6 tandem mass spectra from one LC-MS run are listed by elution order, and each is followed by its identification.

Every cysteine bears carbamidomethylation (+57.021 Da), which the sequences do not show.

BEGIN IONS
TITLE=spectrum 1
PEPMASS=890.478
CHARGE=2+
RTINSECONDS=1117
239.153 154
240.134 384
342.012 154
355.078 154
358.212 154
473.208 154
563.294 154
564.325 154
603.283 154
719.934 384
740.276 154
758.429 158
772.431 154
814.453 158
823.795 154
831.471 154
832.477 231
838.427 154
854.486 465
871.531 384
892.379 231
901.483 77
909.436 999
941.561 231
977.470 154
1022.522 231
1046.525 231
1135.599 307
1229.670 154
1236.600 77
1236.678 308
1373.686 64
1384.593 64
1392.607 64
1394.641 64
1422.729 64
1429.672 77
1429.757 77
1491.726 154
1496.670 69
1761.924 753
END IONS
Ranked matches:
1. QKTSVTLIPSENFTSK	90%
Formula: C78H130N20O27
Theoretical neutral mass: 1778.9414 Da
Observed mass: 1778.941 Da
Interpreted peaks:
- 909.436: y8
- 1022.522: y9
- 1135.599: y10
- 1422.729: y13
- 358.212: b3
- 758.429: b7
- 871.531: b8
- 239.153: b2-H2O
- 240.134: b2-NH3
- 854.486: b8-NH3

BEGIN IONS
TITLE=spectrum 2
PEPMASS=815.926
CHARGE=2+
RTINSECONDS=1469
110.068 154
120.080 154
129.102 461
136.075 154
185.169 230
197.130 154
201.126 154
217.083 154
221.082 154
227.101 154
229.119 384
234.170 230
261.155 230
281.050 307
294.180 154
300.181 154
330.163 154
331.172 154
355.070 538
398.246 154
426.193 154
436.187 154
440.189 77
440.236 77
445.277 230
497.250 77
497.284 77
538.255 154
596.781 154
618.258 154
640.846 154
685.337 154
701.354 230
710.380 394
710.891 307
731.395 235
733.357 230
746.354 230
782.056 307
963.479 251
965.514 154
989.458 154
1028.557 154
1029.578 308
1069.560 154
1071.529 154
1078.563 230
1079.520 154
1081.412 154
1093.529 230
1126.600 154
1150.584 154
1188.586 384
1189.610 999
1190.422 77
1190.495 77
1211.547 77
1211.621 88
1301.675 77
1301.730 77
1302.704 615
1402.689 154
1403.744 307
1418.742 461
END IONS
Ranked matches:
1. VETICENINIALNK	90%
Formula: C69H119N19O24S
Theoretical neutral mass: 1629.8396 Da
Observed mass: 1629.837 Da
Interpreted peaks:
- 261.155: y2
- 445.277: y4
- 1028.557: y9
- 1188.586: y10
- 1301.675: y11
- 229.119: b2
- 330.163: b3
- 129.102: y1-H2O
- 201.126: a2

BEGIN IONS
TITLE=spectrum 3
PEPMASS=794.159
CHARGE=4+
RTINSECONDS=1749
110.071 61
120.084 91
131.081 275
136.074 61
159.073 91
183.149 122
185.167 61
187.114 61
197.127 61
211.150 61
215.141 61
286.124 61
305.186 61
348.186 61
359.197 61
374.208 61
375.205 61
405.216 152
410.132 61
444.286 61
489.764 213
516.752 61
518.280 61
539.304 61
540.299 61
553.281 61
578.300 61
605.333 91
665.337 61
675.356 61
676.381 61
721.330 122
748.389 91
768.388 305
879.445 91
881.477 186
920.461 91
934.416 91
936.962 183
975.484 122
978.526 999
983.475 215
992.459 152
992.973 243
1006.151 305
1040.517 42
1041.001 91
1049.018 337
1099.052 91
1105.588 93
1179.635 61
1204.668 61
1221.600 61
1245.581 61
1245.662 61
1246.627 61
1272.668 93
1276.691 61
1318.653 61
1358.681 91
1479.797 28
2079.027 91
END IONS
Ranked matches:
1. ESKPTDFNINVIGGHSGETIVPLYSLGNSK	90%
Formula: C140H221N37O47
Theoretical neutral mass: 3172.6041 Da
Observed mass: 3172.607 Da
Interpreted peaks:
- 348.186: y3
- 405.216: y4
- 605.333: y6
- 768.388: y7
- 881.477: y8
- 978.526: y9
- 489.764: y9^2
- 539.304: y10^2
- 516.752: b9^2
- 1358.681: b12
- 992.459: b19^2
- 1049.018: b20^2
- 983.475: b19-H2O^2
- 2079.027: b20-H2O
- 1040.517: b20-NH3^2
- 197.127: internal-VP
- 374.208: internal-PLY
- 375.205: internal-FNI
- 110.071: imm. H
- 120.084: imm. F
- 136.074: imm. Y

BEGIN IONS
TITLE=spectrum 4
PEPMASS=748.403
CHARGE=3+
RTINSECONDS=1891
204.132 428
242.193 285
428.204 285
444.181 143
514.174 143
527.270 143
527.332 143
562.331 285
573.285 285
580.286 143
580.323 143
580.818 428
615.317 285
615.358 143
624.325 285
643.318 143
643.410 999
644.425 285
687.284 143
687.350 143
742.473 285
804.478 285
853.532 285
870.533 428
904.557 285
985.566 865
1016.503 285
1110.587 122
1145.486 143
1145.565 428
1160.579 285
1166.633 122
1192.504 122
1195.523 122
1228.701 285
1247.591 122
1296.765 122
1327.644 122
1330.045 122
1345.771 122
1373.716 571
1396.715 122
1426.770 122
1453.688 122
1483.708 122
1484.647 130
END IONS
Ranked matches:
1. IKEMISNAEELDQVVQLVGK	90%
Formula: C97H167N25O33S
Theoretical neutral mass: 2242.1879 Da
Observed mass: 2242.187 Da
Interpreted peaks:
- 204.132: y2
- 643.410: y6
- 742.473: y7
- 870.533: y8
- 985.566: y9
- 615.358: b5
- 1016.503: b9
- 1145.565: b10
- 573.285: b10^2
- 1483.708: b13-H2O

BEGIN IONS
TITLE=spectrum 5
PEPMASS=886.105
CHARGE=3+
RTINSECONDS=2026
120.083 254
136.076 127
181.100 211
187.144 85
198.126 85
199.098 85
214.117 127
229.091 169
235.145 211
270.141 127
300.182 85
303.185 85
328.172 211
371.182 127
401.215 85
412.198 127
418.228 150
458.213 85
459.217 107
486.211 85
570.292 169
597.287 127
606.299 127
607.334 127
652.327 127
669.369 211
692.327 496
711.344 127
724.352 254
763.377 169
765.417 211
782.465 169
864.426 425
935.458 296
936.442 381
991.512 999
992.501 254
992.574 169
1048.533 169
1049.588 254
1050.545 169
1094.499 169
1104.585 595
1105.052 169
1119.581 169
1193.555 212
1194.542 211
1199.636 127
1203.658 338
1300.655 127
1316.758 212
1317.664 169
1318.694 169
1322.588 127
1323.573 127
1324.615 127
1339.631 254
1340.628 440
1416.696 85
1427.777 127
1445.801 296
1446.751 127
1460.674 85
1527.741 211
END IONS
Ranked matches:
1. LGFAGNDSPSFVFPTAIATASTSGGGAR	90%
Formula: C117H178N32O39
Theoretical neutral mass: 2655.2929 Da
Observed mass: 2655.293 Da
Interpreted peaks:
- 692.327: y8
- 763.377: y9
- 864.426: y10
- 935.458: y11
- 1048.533: y12
- 1119.581: y13
- 1317.664: y15
- 991.512: y21^2
- 1339.631: b13
- 459.217: y11-H2O^2
- 1300.655: y15-NH3
- 1446.751: y16-H2O
- 724.352: y16-NH3^2
- 1322.588: b13-NH3
- 120.083: imm. F

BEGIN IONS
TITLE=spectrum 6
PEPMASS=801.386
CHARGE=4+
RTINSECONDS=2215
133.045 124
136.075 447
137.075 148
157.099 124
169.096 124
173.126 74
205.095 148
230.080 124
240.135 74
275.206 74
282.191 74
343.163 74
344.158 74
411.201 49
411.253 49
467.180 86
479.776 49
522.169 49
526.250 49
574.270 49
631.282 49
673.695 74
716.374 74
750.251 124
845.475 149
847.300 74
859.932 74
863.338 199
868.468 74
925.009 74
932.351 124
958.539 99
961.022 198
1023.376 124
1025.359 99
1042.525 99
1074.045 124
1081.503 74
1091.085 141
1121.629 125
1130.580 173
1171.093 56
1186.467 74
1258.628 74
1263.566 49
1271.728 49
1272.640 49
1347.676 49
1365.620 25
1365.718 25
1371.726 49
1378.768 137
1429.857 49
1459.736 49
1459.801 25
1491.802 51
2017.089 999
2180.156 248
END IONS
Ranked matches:
1. TMCEGGNLCYPALEDIEKYLNLDEVKK	90%
Formula: C138H220N34O47S3
Theoretical neutral mass: 3201.5032 Da
Observed mass: 3201.515 Da
Interpreted peaks:
- 275.206: y2
- 845.475: y7
- 958.539: y8
- 479.776: y8^2
- 1121.629: y9
- 1378.768: y11
- 868.468: y14^2
- 925.009: y15^2
- 2017.089: y17
- 2180.156: y18
- 522.169: b4
- 750.251: b7
- 863.338: b8
- 1023.376: b9
- 859.932: y14-NH3^2
- 169.096: internal-PA
- 343.163: internal-NLD
- 526.250: internal-PALED
- 133.045: imm. C(cam)
- 136.075: imm. Y

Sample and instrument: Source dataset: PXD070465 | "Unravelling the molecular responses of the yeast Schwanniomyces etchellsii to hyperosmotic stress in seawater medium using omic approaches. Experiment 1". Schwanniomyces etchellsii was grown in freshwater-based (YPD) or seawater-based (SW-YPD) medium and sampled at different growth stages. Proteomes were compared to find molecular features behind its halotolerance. The sample: organism: Schwanniomyces etchellsii; strain: CECT 11406; material: yeast cells. Digestion of the proteins employed trypsin. Instrument | TripleTOF 6600+.